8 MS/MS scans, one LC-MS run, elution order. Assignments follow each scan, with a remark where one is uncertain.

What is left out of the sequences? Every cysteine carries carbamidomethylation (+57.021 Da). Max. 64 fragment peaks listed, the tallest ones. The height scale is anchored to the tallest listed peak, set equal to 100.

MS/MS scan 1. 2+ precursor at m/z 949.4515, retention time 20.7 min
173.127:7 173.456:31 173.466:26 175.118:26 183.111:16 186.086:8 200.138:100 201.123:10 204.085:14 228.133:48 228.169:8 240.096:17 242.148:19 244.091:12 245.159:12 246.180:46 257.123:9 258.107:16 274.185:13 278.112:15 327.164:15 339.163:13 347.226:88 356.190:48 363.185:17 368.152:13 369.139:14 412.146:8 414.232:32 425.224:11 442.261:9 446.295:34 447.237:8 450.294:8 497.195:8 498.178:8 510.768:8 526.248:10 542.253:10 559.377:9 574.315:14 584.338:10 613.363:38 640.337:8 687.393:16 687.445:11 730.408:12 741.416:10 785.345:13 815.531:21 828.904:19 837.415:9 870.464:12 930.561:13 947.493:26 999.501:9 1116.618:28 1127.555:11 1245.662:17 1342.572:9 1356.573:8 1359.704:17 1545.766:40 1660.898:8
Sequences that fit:
  QQQEEQQEEQPLEVR	probable, 90%
Error: +3.7 ppm
Explained intensity: 14%
Bond coverage: 8 of 14
Order not fixed by the main ion series: Q3-Q6, P11-E13
Peak annotations:
173.127 7 none
173.456 31 none
173.466 26 none
175.118 26 y1
183.111 16 none
186.086 8 none
200.138 100 none
201.123 10 none
204.085 14 none
228.133 48 none
228.169 8 none
240.096 17 b2-NH3
242.148 19 none
244.091 12 none
245.159 12 none
246.180 46 none
257.123 9 b2
258.107 16 none
274.185 13 y2
278.112 15 none
327.164 15 none
339.163 13 none
347.226 88 none
356.190 48 none
363.185 17 none
368.152 13 b3-NH3
369.139 14 none
412.146 8 none
414.232 32 none
425.224 11 none
442.261 9 none
446.295 34 none
447.237 8 none
450.294 8 none
497.195 8 b4-NH3
498.178 8 none
510.768 8 none
526.248 10 none
542.253 10 none
559.377 9 none
574.315 14 none
584.338 10 none
613.363 38 y5
640.337 8 none
687.393 16 none
687.445 11 none
730.408 12 none
741.416 10 y6
785.345 13 none
815.531 21 none
828.904 19 none
837.415 9 none
870.464 12 y7
930.561 13 none
947.493 26 none
999.501 9 y8
1116.618 28 none
1127.555 11 y9
1245.662 17 none
1342.572 9 none
1356.573 8 none
1359.704 17 none
1545.766 40 none
1660.898 8 none

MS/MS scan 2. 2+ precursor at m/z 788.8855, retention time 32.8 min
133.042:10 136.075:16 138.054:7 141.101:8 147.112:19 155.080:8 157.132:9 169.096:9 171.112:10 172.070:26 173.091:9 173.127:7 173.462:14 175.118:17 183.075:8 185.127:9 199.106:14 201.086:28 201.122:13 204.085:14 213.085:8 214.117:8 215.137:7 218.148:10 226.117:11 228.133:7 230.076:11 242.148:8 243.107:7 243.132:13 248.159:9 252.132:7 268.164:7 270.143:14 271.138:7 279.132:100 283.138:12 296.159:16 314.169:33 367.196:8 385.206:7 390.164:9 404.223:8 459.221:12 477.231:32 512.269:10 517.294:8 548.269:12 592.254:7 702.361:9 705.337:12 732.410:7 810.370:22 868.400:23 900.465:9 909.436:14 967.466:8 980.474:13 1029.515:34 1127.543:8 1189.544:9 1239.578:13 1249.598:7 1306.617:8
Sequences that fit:
  EALACPSDNVGEIAK via the M+3 peak	secure, 99%
Explained intensity: 26%
Bond coverage: 7 of 14
Order not fixed by the main ion series: E1-A2, P6-V10, G11-I13
Peak annotations:
133.042 10 imm C(cam)
136.075 16 none
138.054 7 none
141.101 8 none
147.112 19 y1
155.080 8 none
157.132 9 none
169.096 9 none
171.112 10 none
172.070 26 none
173.091 9 a2
173.127 7 none
173.462 14 none
175.118 17 none
183.075 8 b2-H2O
185.127 9 none
199.106 14 none
201.086 28 b2
201.122 13 y2-NH3
204.085 14 none
213.085 8 none
214.117 8 none
215.137 7 none
218.148 10 y2
226.117 11 none
228.133 7 none
230.076 11 none
242.148 8 none
243.107 7 none
243.132 13 none
248.159 9 none
252.132 7 none
268.164 7 none
270.143 14 none
271.138 7 internal NVG
279.132 100 none
283.138 12 none
296.159 16 b3-H2O
314.169 33 b3
367.196 8 b4-H2O
385.206 7 b4
390.164 9 none
404.223 8 none
459.221 12 none
477.231 32 none
512.269 10 none
517.294 8 y5
548.269 12 none
592.254 7 none
702.361 9 none
705.337 12 none
732.410 7 none
810.370 22 none
868.400 23 none
900.465 9 none
909.436 14 none
967.466 8 none
980.474 13 none
1029.515 34 y10
1127.543 8 none
1189.544 9 y11
1239.578 13 none
1249.598 7 none
1306.617 8 none

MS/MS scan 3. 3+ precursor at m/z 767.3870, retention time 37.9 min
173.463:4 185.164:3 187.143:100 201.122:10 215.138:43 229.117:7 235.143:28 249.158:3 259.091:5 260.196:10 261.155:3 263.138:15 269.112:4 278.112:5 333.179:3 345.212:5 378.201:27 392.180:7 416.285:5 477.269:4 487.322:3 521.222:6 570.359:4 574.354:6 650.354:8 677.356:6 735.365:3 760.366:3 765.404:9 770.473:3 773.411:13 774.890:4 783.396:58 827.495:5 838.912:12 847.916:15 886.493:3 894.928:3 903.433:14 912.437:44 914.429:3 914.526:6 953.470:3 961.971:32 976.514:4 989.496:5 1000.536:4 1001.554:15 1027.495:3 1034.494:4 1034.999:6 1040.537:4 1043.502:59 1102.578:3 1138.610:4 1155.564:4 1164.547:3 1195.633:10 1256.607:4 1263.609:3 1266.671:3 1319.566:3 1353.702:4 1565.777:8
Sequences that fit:
  TIYVEEPDSAGHSSGPVSAGVIK	secure, 99%
Error: +2.6 ppm
Explained intensity: 82%
Bond coverage: 17 of 22
Order not fixed by the main ion series: T1-I2, P7-D8, P16-V17, G20-V21, I22-K23
Peak annotations:
173.463 4 none
185.164 3 none
187.143 100 a2
201.122 10 internal VE-CO
215.138 43 b2
229.117 7 internal VE
235.143 28 internal YV-CO
249.158 3 none
259.091 5 internal EE
260.196 10 y2
261.155 3 none
263.138 15 internal YV
269.112 4 none
278.112 5 none
333.179 3 none
345.212 5 none
378.201 27 b3
392.180 7 internal YVE
416.285 5 y4
477.269 4 b4
487.322 3 y5
521.222 6 internal YVEE
570.359 4 none
574.354 6 y6
650.354 8 none
677.356 6 y15++
735.365 3 none
760.366 3 none
765.404 9 none
770.473 3 y8
773.411 13 none
774.890 4 none
783.396 58 y17++
827.495 5 y9
838.912 12 y18-H2O++
847.916 15 y18++
886.493 3 none
894.928 3 none
903.433 14 y19-H2O++
912.437 44 y19++
914.429 3 none
914.526 6 y10
953.470 3 none
961.971 32 y20++
976.514 4 none
989.496 5 none
1000.536 4 none
1001.554 15 y11
1027.495 3 none
1034.494 4 y21-H2O++
1034.999 6 y21-NH3++
1040.537 4 none
1043.502 59 y21++
1102.578 3 none
1138.610 4 y12
1155.564 4 none
1164.547 3 none
1195.633 10 y13
1256.607 4 none
1263.609 3 none
1266.671 3 y14
1319.566 3 none
1353.702 4 y15
1565.777 8 y17

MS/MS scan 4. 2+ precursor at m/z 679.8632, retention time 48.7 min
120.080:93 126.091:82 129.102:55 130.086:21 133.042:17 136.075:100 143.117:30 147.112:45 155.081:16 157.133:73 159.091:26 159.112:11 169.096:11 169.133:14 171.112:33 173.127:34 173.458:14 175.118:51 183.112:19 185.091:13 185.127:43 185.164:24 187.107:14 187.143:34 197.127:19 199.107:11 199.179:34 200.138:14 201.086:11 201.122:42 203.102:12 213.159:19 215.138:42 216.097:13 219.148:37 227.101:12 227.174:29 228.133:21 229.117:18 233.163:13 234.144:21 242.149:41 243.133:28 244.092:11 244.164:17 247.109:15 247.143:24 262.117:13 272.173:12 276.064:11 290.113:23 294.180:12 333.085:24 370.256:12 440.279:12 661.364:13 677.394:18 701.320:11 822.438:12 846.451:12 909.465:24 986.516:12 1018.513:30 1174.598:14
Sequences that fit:
  GLAVADTVEDLGAK	outside chance, 35%
Peak annotations:
120.080 93 none
126.091 82 none
129.102 55 y1-H2O
130.086 21 y1-NH3
133.042 17 none
136.075 100 none
143.117 30 a2
147.112 45 y1
155.081 16 none
157.133 73 none
159.091 26 none
159.112 11 none
169.096 11 none
169.133 14 none
171.112 33 b2
173.127 34 none
173.458 14 none
175.118 51 none
183.112 19 none
185.091 13 none
185.127 43 none
185.164 24 none
187.107 14 none
187.143 34 none
197.127 19 none
199.107 11 none
199.179 34 none
200.138 14 y2-H2O
201.086 11 none
201.122 42 y2-NH3
203.102 12 none
213.159 19 none
215.138 42 none
216.097 13 none
219.148 37 none
227.101 12 none
227.174 29 none
228.133 21 none
229.117 18 none
233.163 13 none
234.144 21 none
242.149 41 b3
243.133 28 none
244.092 11 none
244.164 17 none
247.109 15 none
247.143 24 none
262.117 13 none
272.173 12 none
276.064 11 none
290.113 23 none
294.180 12 none
333.085 24 none
370.256 12 none
440.279 12 none
661.364 13 none
677.394 18 none
701.320 11 none
822.438 12 none
846.451 12 none
909.465 24 none
986.516 12 none
1018.513 30 y10
1174.598 14 none

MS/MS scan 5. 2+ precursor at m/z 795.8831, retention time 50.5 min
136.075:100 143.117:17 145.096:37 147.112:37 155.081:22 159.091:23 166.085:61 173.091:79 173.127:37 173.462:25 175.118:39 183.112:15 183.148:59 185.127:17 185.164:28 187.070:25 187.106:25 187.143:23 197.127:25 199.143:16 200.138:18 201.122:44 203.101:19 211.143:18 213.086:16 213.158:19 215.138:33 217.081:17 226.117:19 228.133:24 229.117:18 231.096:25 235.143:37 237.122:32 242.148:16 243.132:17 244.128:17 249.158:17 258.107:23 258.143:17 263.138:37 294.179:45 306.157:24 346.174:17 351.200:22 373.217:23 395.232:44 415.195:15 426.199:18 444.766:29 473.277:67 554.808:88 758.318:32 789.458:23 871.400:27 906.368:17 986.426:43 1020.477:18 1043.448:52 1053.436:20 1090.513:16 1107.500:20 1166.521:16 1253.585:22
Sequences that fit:
  FSHSGNQLDGPITAF	probable, 90%
Error: +2.7 ppm
Explained intensity: 14%
Bond coverage: 7 of 14
Order not fixed by the main ion series: F1-Q7, P11-I12
Peak annotations:
136.075 100 none
143.117 17 none
145.096 37 none
147.112 37 none
155.081 22 none
159.091 23 none
166.085 61 y1
173.091 79 none
173.127 37 none
173.462 25 none
175.118 39 none
183.112 15 none
183.148 59 none
185.127 17 none
185.164 28 none
187.070 25 none
187.106 25 none
187.143 23 none
197.127 25 none
199.143 16 none
200.138 18 none
201.122 44 none
203.101 19 none
211.143 18 none
213.086 16 none
213.158 19 none
215.138 33 none
217.081 17 none
226.117 19 none
228.133 24 none
229.117 18 none
231.096 25 none
235.143 37 none
237.122 32 y2
242.148 16 none
243.132 17 none
244.128 17 none
249.158 17 none
258.107 23 none
258.143 17 none
263.138 37 none
294.179 45 none
306.157 24 none
346.174 17 none
351.200 22 none
373.217 23 none
395.232 44 none
415.195 15 none
426.199 18 none
444.766 29 none
473.277 67 none
554.808 88 none
758.318 32 b7
789.458 23 none
871.400 27 b8
906.368 17 none
986.426 43 b9
1020.477 18 none
1043.448 52 b10
1053.436 20 none
1090.513 16 none
1107.500 20 none
1166.521 16 none
1253.585 22 b12

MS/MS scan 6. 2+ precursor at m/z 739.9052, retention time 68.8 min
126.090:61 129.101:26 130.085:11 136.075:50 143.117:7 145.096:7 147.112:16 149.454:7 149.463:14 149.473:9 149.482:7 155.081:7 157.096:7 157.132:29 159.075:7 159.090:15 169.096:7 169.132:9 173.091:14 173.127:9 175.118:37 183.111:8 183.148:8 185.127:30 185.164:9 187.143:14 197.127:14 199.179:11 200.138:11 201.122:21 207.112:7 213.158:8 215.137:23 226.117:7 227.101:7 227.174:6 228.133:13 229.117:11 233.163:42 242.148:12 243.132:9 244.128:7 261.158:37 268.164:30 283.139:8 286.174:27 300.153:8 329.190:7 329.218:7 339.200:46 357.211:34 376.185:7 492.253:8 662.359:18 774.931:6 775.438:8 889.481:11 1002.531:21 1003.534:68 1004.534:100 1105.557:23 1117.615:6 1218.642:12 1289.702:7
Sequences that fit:
  FLLTDNLGIYGPR	secure, 99%
Error: +2.0 ppm
Explained intensity: 22%
Bond coverage: 8 of 12
Order not fixed by the main ion series: F1-L2, T4-D5, G8-I9, G11-P12
Peak annotations:
126.090 61 none
129.101 26 none
130.085 11 none
136.075 50 imm Y
143.117 7 none
145.096 7 none
147.112 16 none
149.454 7 none
149.463 14 none
149.473 9 none
149.482 7 none
155.081 7 none
157.096 7 none
157.132 29 none
159.075 7 none
159.090 15 none
169.096 7 none
169.132 9 none
173.091 14 none
173.127 9 none
175.118 37 y1
183.111 8 none
183.148 8 none
185.127 30 none
185.164 9 none
187.143 14 none
197.127 14 none
199.179 11 none
200.138 11 none
201.122 21 none
207.112 7 none
213.158 8 none
215.137 23 none
226.117 7 none
227.101 7 none
227.174 6 none
228.133 13 none
229.117 11 none
233.163 42 a2
242.148 12 none
243.132 9 none
244.128 7 none
261.158 37 b2
268.164 30 none
283.139 8 none
286.174 27 none
300.153 8 none
329.190 7 y3
329.218 7 none
339.200 46 none
357.211 34 none
376.185 7 none
492.253 8 y4
662.359 18 y6
774.931 6 none
775.438 8 y7
889.481 11 y8
1002.531 21 none
1003.534 68 none
1004.534 100 none
1105.557 23 y10
1117.615 6 none
1218.642 12 y11
1289.702 7 none

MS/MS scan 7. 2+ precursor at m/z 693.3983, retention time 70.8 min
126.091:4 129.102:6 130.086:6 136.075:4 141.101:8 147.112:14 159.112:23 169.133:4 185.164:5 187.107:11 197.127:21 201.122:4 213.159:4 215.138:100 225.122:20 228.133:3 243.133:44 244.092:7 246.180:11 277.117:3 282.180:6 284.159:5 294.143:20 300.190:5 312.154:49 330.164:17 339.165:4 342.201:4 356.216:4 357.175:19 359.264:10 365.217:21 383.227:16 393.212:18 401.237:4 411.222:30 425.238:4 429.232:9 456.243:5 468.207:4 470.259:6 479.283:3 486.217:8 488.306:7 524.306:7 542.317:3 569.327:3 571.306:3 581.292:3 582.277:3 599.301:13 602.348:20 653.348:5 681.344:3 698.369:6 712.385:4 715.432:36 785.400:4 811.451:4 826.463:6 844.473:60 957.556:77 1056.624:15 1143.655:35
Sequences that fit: not identified

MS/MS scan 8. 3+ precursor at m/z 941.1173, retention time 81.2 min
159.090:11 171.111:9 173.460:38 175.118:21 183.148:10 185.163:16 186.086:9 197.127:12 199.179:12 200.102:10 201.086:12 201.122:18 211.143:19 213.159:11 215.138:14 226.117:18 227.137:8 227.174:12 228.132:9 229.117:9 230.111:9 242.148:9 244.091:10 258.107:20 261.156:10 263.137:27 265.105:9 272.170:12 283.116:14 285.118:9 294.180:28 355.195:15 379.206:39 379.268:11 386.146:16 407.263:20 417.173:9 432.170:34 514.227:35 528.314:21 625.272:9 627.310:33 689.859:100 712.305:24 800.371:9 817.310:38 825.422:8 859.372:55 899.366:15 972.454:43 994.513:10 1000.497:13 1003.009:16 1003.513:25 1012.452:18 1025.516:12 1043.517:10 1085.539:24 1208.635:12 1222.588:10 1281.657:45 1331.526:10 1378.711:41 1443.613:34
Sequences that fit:
  SSQEPQCPPGFDLPPVILFSMDGFR	probable, 90%
Error: +1.8 ppm
Explained intensity: 70%
Bond coverage: 11 of 24
Order not fixed by the main ion series: S1-E4, P5-C7, P8-L13, P15-V16, M21-D22, G23-F24
Peak annotations:
159.090 11 none
171.111 9 none
173.460 38 none
175.118 21 y1
183.148 10 internal LP-CO
185.163 16 internal VI-CO
186.086 9 none
197.127 12 internal PV
199.179 12 internal IL-CO
200.102 10 none
201.086 12 none
201.122 18 internal DL-CO
211.143 19 internal LP
213.159 11 internal VI
215.138 14 none
226.117 18 internal PQ
227.137 8 none
227.174 12 internal IL
228.132 9 none
229.117 9 internal DL
230.111 9 internal QE-CO
242.148 9 none
244.091 10 none
258.107 20 internal QE
261.156 10 internal LF
263.137 27 none
265.105 9 none
272.170 12 none
283.116 14 none
285.118 9 b3-H2O
294.180 28 internal PPV
355.195 15 none
379.206 39 y3
379.268 11 none
386.146 16 internal PQC
407.263 20 internal LPPV
417.173 9 internal PGFD
432.170 34 b4
514.227 35 internal PPGFD
528.314 21 none
625.272 9 y5
627.310 33 internal PPGFDL
689.859 100 y12++
712.305 24 y6
800.371 9 none
817.310 38 b7
825.422 8 none
859.372 55 y7
899.366 15 none
972.454 43 y8
994.513 10 none
1000.497 13 none
1003.009 16 y18++
1003.513 25 y18++ isotope
1012.452 18 none
1025.516 12 none
1043.517 10 none
1085.539 24 y9
1208.635 12 none
1222.588 10 none
1281.657 45 y11
1331.526 10 none
1378.711 41 y12
1443.613 34 b13

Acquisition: Experimental condition: organism: mouse gut microbiome with Escherichia coli spike-in; material: feces peptides spiked with E. coli peptides; treatment: 13C-labeled E. coli peptide spike-in; dose: 50 atom% 13C. Digestion enzyme: trypsin. Which instrument and fragmentation? Orbitrap Fusion and HCD.